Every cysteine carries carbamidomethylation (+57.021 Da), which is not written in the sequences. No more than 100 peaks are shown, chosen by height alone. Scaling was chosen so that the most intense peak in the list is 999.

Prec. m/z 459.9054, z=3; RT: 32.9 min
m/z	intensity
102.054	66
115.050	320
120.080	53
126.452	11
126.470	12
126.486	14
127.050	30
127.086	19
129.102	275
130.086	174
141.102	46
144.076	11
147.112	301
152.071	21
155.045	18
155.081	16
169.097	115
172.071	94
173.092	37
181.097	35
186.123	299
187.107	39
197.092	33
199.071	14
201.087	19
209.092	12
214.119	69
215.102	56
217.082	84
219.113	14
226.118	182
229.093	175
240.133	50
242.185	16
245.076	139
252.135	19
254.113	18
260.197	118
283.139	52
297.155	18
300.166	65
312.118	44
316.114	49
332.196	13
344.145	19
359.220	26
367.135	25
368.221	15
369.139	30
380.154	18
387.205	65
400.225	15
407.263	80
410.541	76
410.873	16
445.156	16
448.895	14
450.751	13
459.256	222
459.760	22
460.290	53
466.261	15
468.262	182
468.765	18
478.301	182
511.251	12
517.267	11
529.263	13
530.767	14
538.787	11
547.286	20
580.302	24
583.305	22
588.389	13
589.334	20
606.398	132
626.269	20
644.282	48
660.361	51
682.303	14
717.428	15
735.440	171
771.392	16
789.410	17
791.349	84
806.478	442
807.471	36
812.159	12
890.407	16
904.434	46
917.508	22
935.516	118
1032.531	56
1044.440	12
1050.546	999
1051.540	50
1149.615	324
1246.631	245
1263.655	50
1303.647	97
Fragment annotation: 102.054 (E immonium), 115.050 (b2), 120.080 (F immonium), 129.102 (y1-H2O), 130.086 (y1-NH3), 144.076 (int(GN-CO)), 147.112 (y1), 172.071 (int(GN)), 173.092 (int(EA-CO)), 186.123 (int(NV-CO)), 187.107 (int(VD-CO)), 201.087 (int(EA)), 214.119 (int(NV)), 215.102 (int(VD)), 217.082 (int(DE-CO)), 219.113 (int(AF)), 229.093 (b3), 242.185 (y2-H2O), 245.076 (int(DE)), 260.197 (y2), 316.114 (int(DEA)), 332.196 (int(AFL)), 344.145 (int(VDE)), 359.220 (y6-H2O++), 368.221 (y6++), 407.263 (y3), 445.156 (int(DEAE)), 460.290 (y4-H2O), 468.262 (y8++), 468.765 (y8++ iso1), 478.301 (y4), 517.267 (y9-NH3++), 606.398 (y5), 717.428 (y6-H2O), 735.440 (y6), 806.478 (y7), 917.508 (y8-H2O), 935.516 (y8), 1032.531 (y9-H2O), 1050.546 (y9), 1149.615 (y10), 1246.631 (y11-NH3), 1263.655 (y11), 1303.647 (y12-NH3)
First choice: GGNVDEAEKAFLK
Certainty: 99%
Runners-up: none
Elemental formula: C60H96N16O21
Theoretical neutral mass: 1376.6936 Da
Error: +0.6 ppm
Bond coverage: 11 of 12
Protein match: phosphoserine transaminase (SMACR_04494, A0A8S9A163)
Position in protein: 374-386
Neutral mass: 1376.694 Da
Stretches of unproven order: none

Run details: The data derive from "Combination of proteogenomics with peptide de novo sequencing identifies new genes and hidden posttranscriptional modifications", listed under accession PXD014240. Organism of origin: Sordaria macrospora. Sample details: strain: R19027 (wild type); genotype: wild type; genome: PRJNA391581; material: mycelium; time: 7 days; medium: BMM liquid medium; method: trypsin digestion, pH 8. The protease used was trypsin.